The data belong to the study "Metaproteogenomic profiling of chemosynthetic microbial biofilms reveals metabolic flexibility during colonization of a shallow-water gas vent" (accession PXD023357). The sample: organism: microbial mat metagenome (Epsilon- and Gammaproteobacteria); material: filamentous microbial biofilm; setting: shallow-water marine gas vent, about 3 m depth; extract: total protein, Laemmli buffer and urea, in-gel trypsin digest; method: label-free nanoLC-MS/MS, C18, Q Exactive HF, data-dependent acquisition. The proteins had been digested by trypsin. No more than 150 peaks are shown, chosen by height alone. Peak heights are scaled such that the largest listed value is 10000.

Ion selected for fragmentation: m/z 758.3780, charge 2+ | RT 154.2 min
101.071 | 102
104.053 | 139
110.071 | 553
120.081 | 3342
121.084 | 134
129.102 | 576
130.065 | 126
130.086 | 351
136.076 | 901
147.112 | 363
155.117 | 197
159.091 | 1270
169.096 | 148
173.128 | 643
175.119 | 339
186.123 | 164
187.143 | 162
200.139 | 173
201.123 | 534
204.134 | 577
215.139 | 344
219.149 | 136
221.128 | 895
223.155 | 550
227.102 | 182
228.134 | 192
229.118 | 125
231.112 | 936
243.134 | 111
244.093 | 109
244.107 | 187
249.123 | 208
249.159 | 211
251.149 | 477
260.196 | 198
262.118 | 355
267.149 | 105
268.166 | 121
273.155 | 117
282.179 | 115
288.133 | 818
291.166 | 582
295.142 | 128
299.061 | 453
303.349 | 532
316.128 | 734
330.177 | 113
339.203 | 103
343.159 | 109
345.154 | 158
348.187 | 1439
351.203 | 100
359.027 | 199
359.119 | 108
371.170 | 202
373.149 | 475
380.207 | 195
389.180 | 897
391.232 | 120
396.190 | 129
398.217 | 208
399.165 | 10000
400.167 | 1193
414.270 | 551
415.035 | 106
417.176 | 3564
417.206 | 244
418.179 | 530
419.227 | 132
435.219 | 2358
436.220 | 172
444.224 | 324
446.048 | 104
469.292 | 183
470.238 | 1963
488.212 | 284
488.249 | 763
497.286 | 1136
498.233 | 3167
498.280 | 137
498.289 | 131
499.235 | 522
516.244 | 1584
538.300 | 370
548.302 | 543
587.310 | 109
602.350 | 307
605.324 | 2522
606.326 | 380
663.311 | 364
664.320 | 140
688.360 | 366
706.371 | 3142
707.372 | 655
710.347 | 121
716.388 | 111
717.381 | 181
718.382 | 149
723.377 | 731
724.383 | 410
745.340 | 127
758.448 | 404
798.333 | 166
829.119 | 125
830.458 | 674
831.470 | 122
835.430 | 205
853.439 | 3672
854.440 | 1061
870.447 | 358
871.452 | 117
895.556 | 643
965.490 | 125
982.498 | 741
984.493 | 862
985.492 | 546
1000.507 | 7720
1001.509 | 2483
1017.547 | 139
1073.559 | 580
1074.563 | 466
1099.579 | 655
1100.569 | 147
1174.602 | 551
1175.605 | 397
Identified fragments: b4-H2O 399.17 | y10 1000.51 | y9 853.44 | b4 417.18 | imm F 120.08 | b5-H2O 498.23 | y8 706.37 | y7 605.32 | y10 13C 1001.51 | y5 435.22 | b5 516.24 | y4 348.19 | b4-H2O 13C 400.17 | y9 13C 854.44 | int. FT-H2O 231.11 | a4 389.18 | int. FT-CO 221.13 | a3 288.13 | a5 488.25 | y10-H2O 982.50 | b3 316.13 | y8 13C 707.37 | y11 1099.58 | int. TV-CO 173.13 | y3 291.17 | y2 204.13 | y1-H2O 129.10 | y6 548.30 | int. TV 201.12 | b4 13C 418.18 | b5-H2O 13C 499.24 | y7 13C 606.33 | y8-H2O 688.36 | b6 663.31 | y1 147.11 | y1-NH3 130.09 | y5-H2O 417.21 | int. FT 249.12 | y9-H2O 835.43 | y5 13C 436.22 | y2-H2O 186.12 | b6 13C 664.32 | imm F 13C 121.08 | int. FTGL 419.23 | int. FFT 396.19 | int. FF 295.14 | y3-H2O 273.16 | y4-H2O 330.18 | y7-H2O 587.31 | int. FF-CO 267.15 | imm Q 101.07
Peptide candidates:
1. [Gln->pyro-Glu]-QGFTVFFTGLSGSGK - almost certain, 99%
Modifications: cyclisation to pyroglutamate on the N-terminus
Elemental formula: C71H102N16O21
Mass error: +0.6 ppm
Backbone bonds with an ion: 12 of 14
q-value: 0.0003
Residues the ladder does not order: Q1-F3